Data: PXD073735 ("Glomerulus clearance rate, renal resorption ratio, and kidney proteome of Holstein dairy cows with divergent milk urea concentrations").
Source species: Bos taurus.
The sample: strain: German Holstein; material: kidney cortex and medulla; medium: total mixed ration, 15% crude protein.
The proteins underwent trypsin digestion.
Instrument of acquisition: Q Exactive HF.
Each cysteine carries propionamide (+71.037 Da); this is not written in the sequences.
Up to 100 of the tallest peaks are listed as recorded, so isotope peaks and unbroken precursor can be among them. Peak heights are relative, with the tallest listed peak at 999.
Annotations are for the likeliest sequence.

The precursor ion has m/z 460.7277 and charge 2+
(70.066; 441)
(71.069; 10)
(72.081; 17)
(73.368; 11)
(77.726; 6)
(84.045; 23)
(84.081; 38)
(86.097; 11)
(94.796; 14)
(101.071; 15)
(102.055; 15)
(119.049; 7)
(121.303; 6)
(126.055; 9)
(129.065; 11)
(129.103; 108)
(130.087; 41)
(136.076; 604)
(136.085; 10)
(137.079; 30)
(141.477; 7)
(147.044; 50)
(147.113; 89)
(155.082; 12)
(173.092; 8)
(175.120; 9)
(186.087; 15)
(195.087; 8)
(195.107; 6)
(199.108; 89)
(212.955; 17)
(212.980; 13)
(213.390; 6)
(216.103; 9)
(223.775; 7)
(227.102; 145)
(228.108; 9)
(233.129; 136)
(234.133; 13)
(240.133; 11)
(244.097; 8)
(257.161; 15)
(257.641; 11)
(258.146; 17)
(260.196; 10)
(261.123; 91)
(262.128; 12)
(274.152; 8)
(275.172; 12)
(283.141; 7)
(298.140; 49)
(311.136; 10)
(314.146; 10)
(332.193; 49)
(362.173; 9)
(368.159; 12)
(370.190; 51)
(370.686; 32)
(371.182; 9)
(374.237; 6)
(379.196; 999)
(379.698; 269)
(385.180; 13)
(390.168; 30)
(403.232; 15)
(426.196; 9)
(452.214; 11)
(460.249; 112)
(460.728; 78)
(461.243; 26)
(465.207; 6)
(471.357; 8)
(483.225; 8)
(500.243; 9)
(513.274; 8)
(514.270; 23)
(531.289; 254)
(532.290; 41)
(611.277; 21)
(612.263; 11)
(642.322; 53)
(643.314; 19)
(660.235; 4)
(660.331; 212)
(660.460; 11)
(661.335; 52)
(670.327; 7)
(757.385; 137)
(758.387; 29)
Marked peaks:
m/z 147.113: y1 +K
m/z 275.172: y2 +Q
m/z 332.193: y3 +G
m/z 403.232: y4 +A
m/z 531.289: y6 +AG
m/z 660.331: y7 +E
m/z 757.385: y8 +P
m/z 379.196: y8++
m/z 261.123: b2 +YP
m/z 390.168: b3 +E
m/z 129.103: y1-H2O
m/z 130.087: y1-NH3
m/z 257.161: y2-H2O
m/z 258.146: y2-NH3
m/z 642.322: y7-H2O
m/z 370.190: y8-H2O++
m/z 370.686: y8-NH3++
m/z 233.129: a2
m/z 362.173: a3
m/z 452.214: p-NH3++
m/z 460.728: p++
m/z 129.065: int. AG
m/z 186.087: int. GQ
m/z 199.108: int. PE-CO
m/z 227.102: int. PE
m/z 298.140: int. PEA
m/z 314.146: int. GAGQ
m/z 426.196: int. PEAGA
m/z 70.066: Imm-P
m/z 84.045: Imm-E-H2O
m/z 84.081: Imm-K-NH3
m/z 101.071: Imm-Q
m/z 102.055: Imm-E
m/z 136.076: Imm-Y
m/z 71.069: Imm-P 13C
m/z 137.079: Imm-Y 13C
m/z 228.108: int. PE 13C
m/z 234.133: a2 13C
m/z 262.128: b2 13C
m/z 379.698: y8++ 13C
m/z 532.290: y6 13C
m/z 661.335: y7 13C
m/z 758.387: y8 13C
Best match: YPEAGAGQK
Est. probability: 99%
Chemical formula: C40H61N11O14 | Precursor mass error: +1.0 ppm | Backbone bonds with an ion: 7 of 8 | Protein's organism: Bos taurus | Measured neutral mass: 919.441 Da | Residues the ladder does not order: A4-G5